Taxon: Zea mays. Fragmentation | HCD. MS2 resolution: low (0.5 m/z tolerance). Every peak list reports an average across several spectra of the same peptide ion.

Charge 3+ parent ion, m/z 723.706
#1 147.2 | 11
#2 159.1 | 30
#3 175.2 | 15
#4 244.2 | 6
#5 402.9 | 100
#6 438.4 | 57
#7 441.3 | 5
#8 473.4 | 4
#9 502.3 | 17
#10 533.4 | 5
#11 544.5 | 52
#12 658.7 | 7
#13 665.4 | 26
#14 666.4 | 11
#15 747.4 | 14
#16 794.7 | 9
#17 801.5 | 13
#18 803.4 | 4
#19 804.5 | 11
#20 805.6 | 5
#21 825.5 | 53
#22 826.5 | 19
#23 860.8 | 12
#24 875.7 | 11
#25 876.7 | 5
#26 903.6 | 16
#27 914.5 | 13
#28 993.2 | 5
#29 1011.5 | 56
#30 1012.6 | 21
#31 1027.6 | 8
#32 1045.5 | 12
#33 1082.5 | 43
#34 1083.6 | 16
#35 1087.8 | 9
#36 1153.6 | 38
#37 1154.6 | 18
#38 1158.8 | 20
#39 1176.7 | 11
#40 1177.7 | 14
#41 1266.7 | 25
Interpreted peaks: 175.2 = y1+ +R, 502.3 = y4+ +TEP, 665.4 = y5+ +Y, 825.5 = y6+ +C[+57.0215], 1011.5 = y7+ +W, 1082.5 = y8+ +A, 1153.6 = y9+ +A, 1266.7 = y10+ +L, 747.4 = b7+, 804.5 = b8+ +G, 402.9 = b8++, 903.6 = b9+ +V, 1087.8 = b11+ +LA, 544.5 = b11++, 1158.8 = b12+ +A, 438.4 = b4-H2O+, 159.1 = imm(W), 666.4 = y5+ 13C, 805.6 = b8+ 13C, 826.5 = y6+ 13C, 1012.6 = y7+ 13C, 1083.6 = y8+ 13C, 1154.6 = y9+ 13C
Candidates:
#1 SVLRPGHGVLAAWC[+57.0215]YTEPR (firm, 99%)
Molecular formula: C97H149N29O26S | Bond coverage: 10 of 18 | Residues whose order the peaks leave open: S1-H7, T16-P18